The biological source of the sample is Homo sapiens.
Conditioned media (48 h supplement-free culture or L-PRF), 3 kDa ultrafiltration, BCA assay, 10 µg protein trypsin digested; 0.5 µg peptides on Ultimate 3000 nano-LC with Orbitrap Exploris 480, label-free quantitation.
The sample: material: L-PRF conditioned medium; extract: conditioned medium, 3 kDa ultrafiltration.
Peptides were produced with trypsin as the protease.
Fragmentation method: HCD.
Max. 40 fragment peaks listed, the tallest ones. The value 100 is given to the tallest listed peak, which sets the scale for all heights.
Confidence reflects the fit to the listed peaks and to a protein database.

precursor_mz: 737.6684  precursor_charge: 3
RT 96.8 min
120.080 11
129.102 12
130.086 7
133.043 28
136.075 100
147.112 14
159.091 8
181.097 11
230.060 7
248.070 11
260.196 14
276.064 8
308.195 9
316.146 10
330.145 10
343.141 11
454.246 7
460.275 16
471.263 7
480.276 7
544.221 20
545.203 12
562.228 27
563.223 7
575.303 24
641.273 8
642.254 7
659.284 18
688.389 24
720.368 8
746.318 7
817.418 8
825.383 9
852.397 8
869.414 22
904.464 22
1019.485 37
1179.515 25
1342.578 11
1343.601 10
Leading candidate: C[Carbamidomethyl]SINSPPLYC[Carbamidomethyl]DSEIDAELK
Probability: 99%
Modifications: carbamidomethylation on C1 and carbamidomethylation on C10
Formula: C93H147N23O35S2
Calculated mass: 2209.9871 Da
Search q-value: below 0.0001
Source protein: Vitamin D-binding protein (GC, P02774)
Location: 453-471
Species: Homo sapiens
Neutral mass: 2209.983 Da
Cleavage: one end was not made by the enzyme
Peaks accounted for:
120.080 11 = unassigned
129.102 12 = y1-H2O
130.086 7 = y1-NH3
133.043 28 = a1
136.075 100 = imm. Y
147.112 14 = y1
159.091 8 = unassigned
181.097 11 = unassigned
230.060 7 = b2-H2O
248.070 11 = b2
260.196 14 = y2
276.064 8 = internal-C[Carbamidomethyl]D
308.195 9 = internal-PPL
316.146 10 = unassigned
330.145 10 = unassigned
343.141 11 = b3-H2O
454.246 7 = unassigned
460.275 16 = y4
471.263 7 = unassigned
480.276 7 = unassigned
544.221 20 = b5-H2O
545.203 12 = b5-NH3
562.228 27 = b5
563.223 7 = unassigned
575.303 24 = y5
641.273 8 = b6-H2O
642.254 7 = b6-NH3
659.284 18 = b6
688.389 24 = y6
720.368 8 = unassigned
746.318 7 = internal-PPLYC[Carbamidomethyl]D
817.418 8 = y7
825.383 9 = y14^2
852.397 8 = b8-NH3
869.414 22 = b8
904.464 22 = y8
1019.485 37 = y9
1179.515 25 = y10
1342.578 11 = y11
1343.601 10 = unassigned